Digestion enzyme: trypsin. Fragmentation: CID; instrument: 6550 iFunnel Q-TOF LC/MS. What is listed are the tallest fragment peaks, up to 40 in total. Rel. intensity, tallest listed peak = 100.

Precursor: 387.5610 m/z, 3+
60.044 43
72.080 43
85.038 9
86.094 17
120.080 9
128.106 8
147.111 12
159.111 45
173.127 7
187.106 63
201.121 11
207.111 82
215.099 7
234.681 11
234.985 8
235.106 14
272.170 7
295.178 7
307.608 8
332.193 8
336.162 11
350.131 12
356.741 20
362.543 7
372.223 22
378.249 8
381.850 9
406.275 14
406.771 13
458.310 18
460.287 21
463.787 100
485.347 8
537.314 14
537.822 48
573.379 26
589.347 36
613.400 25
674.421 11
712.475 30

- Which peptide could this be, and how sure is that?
  1. SFDVVQKPLK - 0.99

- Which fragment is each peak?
  60.04,a1
72.08,immonium V
86.09,immonium L/I
120.08,immonium F
147.11,y1
207.11,a2
235.11,b2
350.13,b3
356.74,y6^2+
406.28,y7^2+
463.79,y8^2+
485.35,y4
537.31,y9^2+
613.40,y5
712.48,y6

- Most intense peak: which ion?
  What appears at m/z 463.787 is y8^2+, namely the last 8 residues (DVVQKPLK), charge 2+.